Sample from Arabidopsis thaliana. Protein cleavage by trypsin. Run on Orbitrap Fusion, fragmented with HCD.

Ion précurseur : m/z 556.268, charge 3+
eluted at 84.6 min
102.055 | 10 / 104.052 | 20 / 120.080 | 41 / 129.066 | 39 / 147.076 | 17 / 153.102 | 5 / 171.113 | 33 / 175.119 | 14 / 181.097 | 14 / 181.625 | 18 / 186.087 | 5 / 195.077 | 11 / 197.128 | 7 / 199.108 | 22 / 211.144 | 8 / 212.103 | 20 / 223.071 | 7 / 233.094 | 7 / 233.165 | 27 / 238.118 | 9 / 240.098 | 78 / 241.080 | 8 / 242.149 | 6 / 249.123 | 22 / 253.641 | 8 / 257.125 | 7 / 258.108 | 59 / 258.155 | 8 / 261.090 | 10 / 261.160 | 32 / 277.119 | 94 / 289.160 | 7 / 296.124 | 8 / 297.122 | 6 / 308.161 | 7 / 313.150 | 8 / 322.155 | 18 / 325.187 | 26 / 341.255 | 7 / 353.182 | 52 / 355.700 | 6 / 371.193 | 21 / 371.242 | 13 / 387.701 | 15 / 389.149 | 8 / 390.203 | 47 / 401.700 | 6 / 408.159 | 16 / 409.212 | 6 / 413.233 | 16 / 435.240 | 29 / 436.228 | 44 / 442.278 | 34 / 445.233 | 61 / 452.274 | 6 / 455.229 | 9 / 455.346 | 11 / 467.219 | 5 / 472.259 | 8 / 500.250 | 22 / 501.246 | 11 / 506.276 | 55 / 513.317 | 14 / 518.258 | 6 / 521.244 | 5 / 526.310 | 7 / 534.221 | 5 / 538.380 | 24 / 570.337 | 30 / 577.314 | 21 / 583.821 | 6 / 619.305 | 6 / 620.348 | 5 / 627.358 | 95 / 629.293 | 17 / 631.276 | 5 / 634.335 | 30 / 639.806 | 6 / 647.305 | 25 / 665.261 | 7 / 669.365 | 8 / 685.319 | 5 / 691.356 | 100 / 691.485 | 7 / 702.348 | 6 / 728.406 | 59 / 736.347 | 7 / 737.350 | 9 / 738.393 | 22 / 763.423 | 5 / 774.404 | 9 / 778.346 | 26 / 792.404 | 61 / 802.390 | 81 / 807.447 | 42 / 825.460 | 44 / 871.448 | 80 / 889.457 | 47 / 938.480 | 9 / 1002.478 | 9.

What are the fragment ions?
175.119 y(1), 322.155 y(2), 435.240 y(3), 506.276 y(4), 253.641 y(4)^2, 577.314 y(5), 289.160 y(5)^2, 634.335 y(6), 691.356 y(7), 792.404 y(8), 889.457 y(9), 445.233 y(9)^2, 258.108 b(2), 371.193 b(3), 518.258 b(4), 647.305 b(5), 778.346 b(6), 258.155 y(2)-64, 371.242 y(3)-64, 442.278 y(4)-64, 513.317 y(5)-64, 570.337 y(6)-64, 627.358 y(7)-64, 728.406 y(8)-64, 387.701 y(8)-18^2, 825.460 y(9)-64, 871.448 y(9)-18, 413.233 y(9)-64^2, 436.228 y(9)-18^2, 1002.478 y(10)-18, 639.806 y(12)-18^2, 240.098 b(2)-18, 241.080 b(2)-17, 353.182 b(3)-18, 500.250 b(4)-18, 629.293 b(5)-18, 102.055 a(1), 619.305 a(5), 129.066 int GA, 171.113 int PT-28, 181.097 int PT-18, 186.087 int GGA, 199.108 int PT, 233.094 int EM-28, 233.165 int IF-28, 242.149 int QI, 249.123 int FE-28, 257.125 int GGAA, 261.090 int EM, 261.160 int IF, 277.119 int FE, 313.150 int PTGG, 390.203 int IFE, 408.159 int FEM, 455.229 int PTGGAA, 521.244 int IFEM, 104.052 immonium M, 120.080 immonium F

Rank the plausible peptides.
EQIFEMPTGGAAIM[+15.9949]R
How sure: 99%